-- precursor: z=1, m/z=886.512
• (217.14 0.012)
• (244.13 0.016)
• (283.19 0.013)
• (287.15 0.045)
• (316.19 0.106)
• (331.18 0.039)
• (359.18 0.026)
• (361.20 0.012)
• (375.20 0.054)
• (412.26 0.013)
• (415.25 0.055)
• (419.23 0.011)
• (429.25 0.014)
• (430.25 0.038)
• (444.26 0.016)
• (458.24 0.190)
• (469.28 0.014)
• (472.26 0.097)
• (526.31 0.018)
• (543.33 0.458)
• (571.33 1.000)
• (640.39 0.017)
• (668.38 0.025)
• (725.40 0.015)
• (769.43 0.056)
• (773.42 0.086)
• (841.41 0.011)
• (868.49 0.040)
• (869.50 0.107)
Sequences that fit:
1) LPFGGVPTV - high
2) VFAPGVPVT - very low
More than one sequence is compatible with the scan.
Mods: none | Elemental formula: C43H67N9O11 | Cleavages seen: 5 of 8 | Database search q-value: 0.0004 | Source protein: Mechanosensitive cation channel TMEM63B (TMEM63B, Q5T3F8) | Location: 36-44 | Species: Homo sapiens
Assignments (first sequence): 316.19 is y3, 359.18 is PFGG internal, 444.26 is a5, 458.24 is PFGGV internal, 472.26 is b5, 543.33 is a6, 571.33 is b6, 640.39 is a7, 668.38 is b7, 769.43 is b8, 773.42 is y8, 868.49 is p-H2O

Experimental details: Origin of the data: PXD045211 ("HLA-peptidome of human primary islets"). organism=Homo sapiens. Recorded for this sample: material: pancreatic islets; clinical group: non-diabetic donor; treatment: none (untreated); extract: HLA class I-bound peptides (W6/32 immunoprecipitation). The peptides under study were measured in the absence of a protease digestion step. What were the spectra measured on? timsTOF SCP.